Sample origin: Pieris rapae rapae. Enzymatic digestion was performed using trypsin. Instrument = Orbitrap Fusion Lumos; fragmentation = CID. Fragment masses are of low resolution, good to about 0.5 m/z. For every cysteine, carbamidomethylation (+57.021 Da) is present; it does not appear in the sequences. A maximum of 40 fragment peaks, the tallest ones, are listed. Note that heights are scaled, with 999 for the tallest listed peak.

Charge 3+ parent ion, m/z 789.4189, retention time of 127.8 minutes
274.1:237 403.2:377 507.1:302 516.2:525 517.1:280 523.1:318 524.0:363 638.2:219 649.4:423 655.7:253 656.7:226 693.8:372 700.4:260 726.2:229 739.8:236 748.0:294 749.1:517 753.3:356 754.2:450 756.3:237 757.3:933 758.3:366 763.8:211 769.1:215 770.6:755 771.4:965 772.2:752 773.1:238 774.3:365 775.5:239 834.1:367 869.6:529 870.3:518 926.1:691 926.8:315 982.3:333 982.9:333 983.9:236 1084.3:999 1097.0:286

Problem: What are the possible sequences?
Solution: {"AQPQNVYSFIANYLGALLEVR": "firm, 99%"}

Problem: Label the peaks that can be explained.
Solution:
y2: 274.1
y3: 403.2
y4: 516.2
y6: 700.4
y7: 757.3
y19^2: 1084.3
b6: 638.2
b13^2: 749.1
b15^2: 834.1
b16^2: 869.6
b17^2: 926.1
b18^2: 982.9
b20^2: 1097.0
y13^2 or b13-H2O^2: 739.8
y7 isotope: 758.3

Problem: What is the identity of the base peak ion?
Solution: Assignment for m/z 1084.3: y19^2, i.e. the last 19 residues (PQNVYSFIANYLGALLEVR), charge 2+.

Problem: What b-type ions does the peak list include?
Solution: b6, b13, b15, b16, b17, b18 and b20.

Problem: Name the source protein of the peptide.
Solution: RIIa domain-containing protein (PMACD_LOCUS5130, A0A821QSB6, Pieris macdunnoughi), residues 32 to 52.

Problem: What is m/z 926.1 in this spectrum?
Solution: It is b17^2 at m/z 926.1: the first 17 residues (AQPQNVYSFIANYLGAL), charge 2+.